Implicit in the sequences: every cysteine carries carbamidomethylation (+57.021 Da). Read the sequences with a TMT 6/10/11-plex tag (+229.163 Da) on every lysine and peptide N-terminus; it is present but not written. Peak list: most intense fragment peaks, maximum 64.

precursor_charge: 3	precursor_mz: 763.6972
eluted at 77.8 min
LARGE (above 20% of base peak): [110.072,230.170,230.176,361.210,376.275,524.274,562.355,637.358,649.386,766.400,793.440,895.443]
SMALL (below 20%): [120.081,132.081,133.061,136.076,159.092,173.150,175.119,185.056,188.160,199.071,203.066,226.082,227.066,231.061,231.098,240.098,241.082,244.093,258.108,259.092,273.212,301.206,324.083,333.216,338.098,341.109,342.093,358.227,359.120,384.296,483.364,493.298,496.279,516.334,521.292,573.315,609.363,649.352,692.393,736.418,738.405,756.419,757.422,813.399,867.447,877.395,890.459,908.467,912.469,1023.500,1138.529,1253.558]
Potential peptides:
#1 MYIEEQDDQDGSSWK [99%]
PTMs: only the fixed ones
Elemental formula: C93[13C]8H151N21[15N]2O35S
Monoisotopic mass: 2288.0673 Da
Precursor mass error: +1.1 ppm
Backbone bonds with an ion: 14 of 14
From protein: Remodeling and spacing factor 1 (RSF1, Q96T23)
Organism: Homo sapiens
Neutral mass: 2288.070 Da
Residues the ladder does not order: none
Ions assigned:
- 524.27: b2
- 376.28: y1
- 230.17: whole tag
- 766.40: b4
- 637.36: b3
- 562.36: y2
- 361.21: b1
- 649.39: y3
- 895.44: b5
- 793.44: y5
- 496.28: a2
- 159.09: immonium W
- 908.47: y6
- 609.36: a3
- 240.10: int(EQ-H2O)
- 244.09: int(QD)
- 738.41: a4
- 333.22: a1
- 736.42: y4
- 241.08: int(EE-H2O)
- 136.08: immonium Y
- 867.45: a5
- 1023.50: b6
- 231.10: int(EE-CO)
- 231.06: int(DD)
- 1138.53: b7
- 359.12: int(QDD)
- 203.07: int(DD-CO)
- 1253.56: b8
- 259.09: int(EE)
- 890.46: y6-H2O
- 258.11: int(EQ)

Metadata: Sample: Homo sapiens. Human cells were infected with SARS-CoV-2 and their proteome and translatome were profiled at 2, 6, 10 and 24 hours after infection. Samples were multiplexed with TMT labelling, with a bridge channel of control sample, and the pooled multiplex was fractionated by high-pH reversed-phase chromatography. The sample: run type: fraction series; material: cells; fraction: 3. Digestion was done with trypsin. The instrument in this experiment was Q Exactive HF; ions were fragmented by HCD.